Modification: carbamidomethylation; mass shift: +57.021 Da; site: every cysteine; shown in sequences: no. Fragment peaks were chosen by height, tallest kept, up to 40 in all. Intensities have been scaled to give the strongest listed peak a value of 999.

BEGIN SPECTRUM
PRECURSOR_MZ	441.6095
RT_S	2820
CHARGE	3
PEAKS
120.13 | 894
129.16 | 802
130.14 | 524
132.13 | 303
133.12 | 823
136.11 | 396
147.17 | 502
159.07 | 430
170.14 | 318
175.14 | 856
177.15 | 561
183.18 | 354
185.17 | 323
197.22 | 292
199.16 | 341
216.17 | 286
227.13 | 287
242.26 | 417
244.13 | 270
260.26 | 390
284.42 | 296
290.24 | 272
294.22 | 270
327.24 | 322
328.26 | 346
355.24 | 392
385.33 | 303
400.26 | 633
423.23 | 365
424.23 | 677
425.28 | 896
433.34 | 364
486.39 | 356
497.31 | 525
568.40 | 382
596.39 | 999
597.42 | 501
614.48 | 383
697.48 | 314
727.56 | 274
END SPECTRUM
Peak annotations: 129.16 y1-18 | 136.11 b2^2+ | 147.17 y1 | 242.26 y2-18 | 244.13 y4^2+ | 260.26 y2 | 355.24 b6^2+ | 400.26 b3 | 486.39 y4 | 497.31 b4 | 596.39 b5 | 597.42 b5 iso1 | 614.48 y5 | 727.56 y6
Putative peptide: NREPVIQLLLK [almost certain, 99%]
PTMs: none
Chemical formula: C60H107N17O16
Monoisotopic mass: 1321.8082 Da
Precursor error: -1.1 ppm
Backbone bonds with an ion: 8 of 10
Neutral mass: 1321.807 Da

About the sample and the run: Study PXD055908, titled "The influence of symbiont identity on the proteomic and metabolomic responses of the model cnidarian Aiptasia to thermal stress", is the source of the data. The sample was obtained from Exaiptasia diaphana. Sample details: material: host tissue fraction (symbionts removed). The sample was digested using trypsin. Peptides were fragmented with HCD and the spectra were recorded on Orbitrap Fusion Lumos. Fragment m/z values are accurate only to about 0.5.